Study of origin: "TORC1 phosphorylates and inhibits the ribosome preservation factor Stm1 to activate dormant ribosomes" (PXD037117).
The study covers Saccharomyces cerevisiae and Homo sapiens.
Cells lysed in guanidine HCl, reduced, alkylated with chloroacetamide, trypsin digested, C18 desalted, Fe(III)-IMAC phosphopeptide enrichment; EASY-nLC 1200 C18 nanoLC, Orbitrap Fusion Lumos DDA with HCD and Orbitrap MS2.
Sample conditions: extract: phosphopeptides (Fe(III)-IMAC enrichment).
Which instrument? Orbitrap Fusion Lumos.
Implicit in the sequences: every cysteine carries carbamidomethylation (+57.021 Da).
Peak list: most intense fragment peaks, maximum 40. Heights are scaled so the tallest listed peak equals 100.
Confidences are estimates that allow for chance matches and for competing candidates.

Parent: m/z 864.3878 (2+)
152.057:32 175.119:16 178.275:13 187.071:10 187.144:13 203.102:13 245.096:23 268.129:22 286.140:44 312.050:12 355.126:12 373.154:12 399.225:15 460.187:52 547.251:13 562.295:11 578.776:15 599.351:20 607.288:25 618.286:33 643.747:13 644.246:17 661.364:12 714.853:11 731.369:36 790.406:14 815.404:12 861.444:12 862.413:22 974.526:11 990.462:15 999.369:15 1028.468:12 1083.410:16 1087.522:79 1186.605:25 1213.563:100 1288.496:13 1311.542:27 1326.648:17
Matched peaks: y1+ +R 175.119, y4+ +NEE 547.251, y5+ +A 618.286, y6+ +L 731.369, y7+ +M 862.413, y8+ +Q 990.462, y9+ +P 1087.522, y11+ +GS[Phospho] 1311.542, b2+ +TT 203.102, y10-H3PO4++ 578.776, y11-H3PO4+ 1213.563, y11-H3PO4++ 607.288, b3-H2O+ 286.140, b4-H2O+ 399.225, b13-H3PO4+ 1326.648, prec-H3PO4++ 815.404
Sequence: TTTIGS[Phospho]PQMLANEER
Match confidence: 99%
Modifications: phosphorylation on S6; Calculated mass: 1726.7597 Da; Mass error: +0.8 ppm; Share of listed intensity explained: 54%; Bonds covered: 9 of 14; Order not shown by the fragments: T3-I4, G5-S6, N12-E14